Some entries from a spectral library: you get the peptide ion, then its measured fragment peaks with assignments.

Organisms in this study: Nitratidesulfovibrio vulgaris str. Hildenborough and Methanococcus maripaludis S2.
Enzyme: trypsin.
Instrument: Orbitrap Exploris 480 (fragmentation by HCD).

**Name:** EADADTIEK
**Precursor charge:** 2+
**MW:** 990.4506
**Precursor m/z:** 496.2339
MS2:
102.06, 9 <a1>
129.10, 100 <y1-H2O>
130.09, 12 <y1-NH3>
147.11, 23 <y1>
155.08, 21
159.08, 10
173.09, 18 <a2>
173.13, 25
183.08, 19 <b2-H2O>
187.07, 10
200.14, 18
201.12, 18
204.13, 43
216.13, 27
258.15, 14 <y2-H2O>
276.16, 18 <y2>
298.10, 20 <b3-H2O>
333.18, 8
387.21, 12
389.24, 9 <y3>
395.72, 38
430.22, 17
439.24, 76
446.26, 21
486.78, 15
490.29, 21 <y4>
545.29, 10
561.29, 20
587.30, 12 <y5-H2O>
605.32, 45 <y5>
644.33, 9
662.34, 91
674.34, 11
676.35, 30 <y6>
762.42, 11
763.42, 23
790.43, 50
791.39, 47
859.45, 12
877.46, 98
$$$$
Chance of being right: 99%